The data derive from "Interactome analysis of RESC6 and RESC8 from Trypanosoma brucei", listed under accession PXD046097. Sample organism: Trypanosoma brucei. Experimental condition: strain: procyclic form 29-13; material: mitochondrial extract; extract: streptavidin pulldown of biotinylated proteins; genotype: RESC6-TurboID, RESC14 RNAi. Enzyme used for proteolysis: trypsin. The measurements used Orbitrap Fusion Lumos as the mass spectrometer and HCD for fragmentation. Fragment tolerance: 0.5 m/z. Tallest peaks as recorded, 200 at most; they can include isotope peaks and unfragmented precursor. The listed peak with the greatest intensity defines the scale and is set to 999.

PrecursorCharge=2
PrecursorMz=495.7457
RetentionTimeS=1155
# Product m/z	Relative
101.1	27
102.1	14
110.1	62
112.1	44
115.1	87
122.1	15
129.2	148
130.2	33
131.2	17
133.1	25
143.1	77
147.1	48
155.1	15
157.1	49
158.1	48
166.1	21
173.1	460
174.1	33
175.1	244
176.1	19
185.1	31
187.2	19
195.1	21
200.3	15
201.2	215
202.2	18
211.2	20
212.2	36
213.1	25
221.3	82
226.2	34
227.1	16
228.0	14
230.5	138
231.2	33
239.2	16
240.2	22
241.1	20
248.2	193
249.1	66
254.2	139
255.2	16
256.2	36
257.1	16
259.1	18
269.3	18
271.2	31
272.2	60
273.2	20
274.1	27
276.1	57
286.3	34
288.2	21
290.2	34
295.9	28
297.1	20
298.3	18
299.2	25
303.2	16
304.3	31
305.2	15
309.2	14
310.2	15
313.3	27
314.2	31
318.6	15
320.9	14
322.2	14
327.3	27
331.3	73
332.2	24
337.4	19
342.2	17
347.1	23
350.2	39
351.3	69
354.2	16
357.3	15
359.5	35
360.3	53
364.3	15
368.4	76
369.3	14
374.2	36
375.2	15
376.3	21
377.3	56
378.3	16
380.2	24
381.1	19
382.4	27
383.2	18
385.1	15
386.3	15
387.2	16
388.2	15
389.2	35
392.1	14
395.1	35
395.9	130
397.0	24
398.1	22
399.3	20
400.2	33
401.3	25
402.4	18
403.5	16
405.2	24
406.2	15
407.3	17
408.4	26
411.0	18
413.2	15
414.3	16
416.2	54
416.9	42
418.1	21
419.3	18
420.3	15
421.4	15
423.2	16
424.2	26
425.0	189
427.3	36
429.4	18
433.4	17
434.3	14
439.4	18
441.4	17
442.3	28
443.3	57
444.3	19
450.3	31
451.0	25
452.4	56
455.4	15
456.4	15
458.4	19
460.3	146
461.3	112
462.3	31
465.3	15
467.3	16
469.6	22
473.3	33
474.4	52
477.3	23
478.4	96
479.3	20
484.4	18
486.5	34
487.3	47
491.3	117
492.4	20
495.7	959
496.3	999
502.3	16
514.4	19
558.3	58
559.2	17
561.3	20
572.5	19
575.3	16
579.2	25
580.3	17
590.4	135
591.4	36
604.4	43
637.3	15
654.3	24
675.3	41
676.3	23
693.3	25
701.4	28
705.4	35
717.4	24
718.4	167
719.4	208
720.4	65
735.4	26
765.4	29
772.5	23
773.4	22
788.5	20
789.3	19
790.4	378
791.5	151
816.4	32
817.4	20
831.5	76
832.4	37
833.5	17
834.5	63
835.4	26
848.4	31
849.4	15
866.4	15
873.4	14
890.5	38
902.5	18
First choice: AALC(+57.02)DERR (0.99)
Mods: carbamidomethylation on C4
Chemical formula: C38H67N15O14S
Calculated mass: 989.4713 Da
Matched intensity: 13%
From protein: Paraflagellar rod protein (Tb03.5L5.480, Q580U4)
Protein positions: 1126-1133
Protein's organism: Trypanosoma brucei
Precursor neutral mass: 989.477 Da
Residues whose order the peaks leave open: none
Ions assigned:
* 175.1 = y1
* 331.3 = y2
* 460.3 = y3
* 368.4 = y5^2
* 425.0 = y6^2
* 143.1 = b2
* 256.2 = b3
* 416.2 = b4
* 816.4 = b7
* 157.1 = y1-18
* 443.3 = y3-17
* 558.3 = y4-17
* 831.5 = y6-17
* 115.1 = a2
* 444.3 = y3-17 13C
* 559.2 = y4-17 13C
* 817.4 = b7 13C
* 832.4 = y6-17 13C